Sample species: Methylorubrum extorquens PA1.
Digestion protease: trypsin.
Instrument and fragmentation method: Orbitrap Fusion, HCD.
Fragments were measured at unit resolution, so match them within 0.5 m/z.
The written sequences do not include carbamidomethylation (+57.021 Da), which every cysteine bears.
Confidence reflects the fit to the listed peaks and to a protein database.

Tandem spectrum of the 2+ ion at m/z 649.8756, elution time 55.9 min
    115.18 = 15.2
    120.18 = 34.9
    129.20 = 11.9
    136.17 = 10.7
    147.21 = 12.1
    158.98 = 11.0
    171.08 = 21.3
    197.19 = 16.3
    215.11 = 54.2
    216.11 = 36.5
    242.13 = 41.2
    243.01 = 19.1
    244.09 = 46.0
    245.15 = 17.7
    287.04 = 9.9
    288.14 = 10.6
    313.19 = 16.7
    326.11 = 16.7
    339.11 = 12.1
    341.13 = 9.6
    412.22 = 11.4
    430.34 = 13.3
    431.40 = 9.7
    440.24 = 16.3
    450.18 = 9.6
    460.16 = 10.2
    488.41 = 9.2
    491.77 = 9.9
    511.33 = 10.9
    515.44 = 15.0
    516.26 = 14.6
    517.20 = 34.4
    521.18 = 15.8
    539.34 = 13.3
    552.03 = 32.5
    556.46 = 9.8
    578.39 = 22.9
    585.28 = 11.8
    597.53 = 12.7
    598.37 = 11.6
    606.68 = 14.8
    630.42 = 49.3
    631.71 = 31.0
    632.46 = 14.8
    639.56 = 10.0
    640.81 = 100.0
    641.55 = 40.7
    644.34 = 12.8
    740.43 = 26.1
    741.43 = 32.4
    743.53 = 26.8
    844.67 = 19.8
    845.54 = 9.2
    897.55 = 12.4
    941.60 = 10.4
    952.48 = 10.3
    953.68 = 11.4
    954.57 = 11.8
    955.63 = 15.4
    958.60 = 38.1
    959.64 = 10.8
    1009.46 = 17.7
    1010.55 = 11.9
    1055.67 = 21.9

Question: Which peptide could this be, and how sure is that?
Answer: IGAVNTLIVEGGR, 99%

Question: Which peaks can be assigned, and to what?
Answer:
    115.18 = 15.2 [?]
    120.18 = 34.9 [?]
    129.20 = 11.9 [?]
    136.17 = 10.7 [?]
    147.21 = 12.1 [?]
    158.98 = 11.0 [?]
    171.08 = 21.3 [b2]
    197.19 = 16.3 [?]
    215.11 = 54.2 [?]
    216.11 = 36.5 [?]
    242.13 = 41.2 [b3]
    243.01 = 19.1 [?]
    244.09 = 46.0 [?]
    245.15 = 17.7 [?]
    287.04 = 9.9 [?]
    288.14 = 10.6 [?]
    313.19 = 16.7 [a4]
    326.11 = 16.7 [?]
    339.11 = 12.1 [?]
    341.13 = 9.6 [b4]
    412.22 = 11.4 [?]
    430.34 = 13.3 [?]
    431.40 = 9.7 [?]
    440.24 = 16.3 [?]
    450.18 = 9.6 [?]
    460.16 = 10.2 [?]
    488.41 = 9.2 [?]
    491.77 = 9.9 [?]
    511.33 = 10.9 [?]
    515.44 = 15.0 [?]
    516.26 = 14.6 [?]
    517.20 = 34.4 [y5]
    521.18 = 15.8 [?]
    539.34 = 13.3 [b6-NH3]
    552.03 = 32.5 [?]
    556.46 = 9.8 [b6]
    578.39 = 22.9 [?]
    585.28 = 11.8 [?]
    597.53 = 12.7 [?]
    598.37 = 11.6 [?]
    606.68 = 14.8 [?]
    630.42 = 49.3 [y6]
    631.71 = 31.0 [?]
    632.46 = 14.8 [?]
    639.56 = 10.0 [?]
    640.81 = 100.0 [prec-H2O++]
    641.55 = 40.7 [?]
    644.34 = 12.8 [?]
    740.43 = 26.1 [?]
    741.43 = 32.4 [?]
    743.53 = 26.8 [y7]
    844.67 = 19.8 [y8]
    845.54 = 9.2 [y8 isotope]
    897.55 = 12.4 [?]
    941.60 = 10.4 [y9-NH3]
    952.48 = 10.3 [?]
    953.68 = 11.4 [?]
    954.57 = 11.8 [?]
    955.63 = 15.4 [?]
    958.60 = 38.1 [y9]
    959.64 = 10.8 [y9 isotope]
    1009.46 = 17.7 [?]
    1010.55 = 11.9 [?]
    1055.67 = 21.9 [?]

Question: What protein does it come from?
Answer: Shikimate dehydrogenase (NADP(+)) (aroE, B7KUC5), residues 93 to 105.